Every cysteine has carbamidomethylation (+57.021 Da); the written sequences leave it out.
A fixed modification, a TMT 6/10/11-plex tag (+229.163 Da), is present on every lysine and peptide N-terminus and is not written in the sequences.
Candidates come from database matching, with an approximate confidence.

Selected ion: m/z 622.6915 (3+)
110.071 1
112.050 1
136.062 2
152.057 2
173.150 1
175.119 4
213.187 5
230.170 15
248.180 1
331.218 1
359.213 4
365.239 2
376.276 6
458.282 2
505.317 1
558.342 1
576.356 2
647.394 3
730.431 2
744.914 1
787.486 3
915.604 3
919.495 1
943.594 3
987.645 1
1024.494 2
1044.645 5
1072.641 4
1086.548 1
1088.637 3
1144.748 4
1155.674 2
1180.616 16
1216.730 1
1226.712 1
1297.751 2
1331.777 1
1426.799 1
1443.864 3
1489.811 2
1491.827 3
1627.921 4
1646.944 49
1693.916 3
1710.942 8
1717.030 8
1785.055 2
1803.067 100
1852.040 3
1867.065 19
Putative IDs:
1. ELNKEM(ox)AAEK | 0.90
Mods: oxidation on M6
Explained intensity: 19%
Cleavages seen: 7 of 9
Protein: Ribosome-binding protein 1 (RRBP1, Q9P2E9)
Neutral mass: 1865.053 Da
Identified fragments:
110.071 1 ?
112.050 1 ?
136.062 2 ?
152.057 2 ?
173.150 1 ?
175.119 4 ?
213.187 5 ?
230.170 15 whole tag
248.180 1 ?
331.218 1 a1
359.213 4 b1
365.239 2 ?
376.276 6 y1
458.282 2 ?
505.317 1 y2
558.342 1 a3
576.356 2 y3
647.394 3 y4
730.431 2 y5-CH4SO
744.914 1 ?
787.486 3 ?
915.604 3 a4
919.495 1 ?
943.594 3 b4
987.645 1 ?
1024.494 2 ?
1044.645 5 a5
1072.641 4 b5
1086.548 1 ?
1088.637 3 ?
1144.748 4 ?
1155.674 2 b6-CH4SO
1180.616 16 ?
1216.730 1 y7-CH4SO
1226.712 1 b7-CH4SO
1297.751 2 b8-CH4SO
1331.777 1 ?
1426.799 1 b9-CH4SO
1443.864 3 y9-CH4SO
1489.811 2 ?
1491.827 3 ?
1627.921 4 ?
1646.944 49 ?
1693.916 3 ?
1710.942 8 ?
1717.030 8 ?
1785.055 2 ?
1803.067 100 ?
1852.040 3 ?
1867.065 19 ?

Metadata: The sample under study is from Homo sapiens. Conditions of this sample: material: esophageal biopsy; multiplexed: Barrett's esophagus, paired adjacent normal and non-Barrett's control biopsies. The digestion used trypsin. Instrument: Q Exactive HF-X. Peaks come from MaxQuant's processed lists, in which most multiply charged fragments are given as 1+.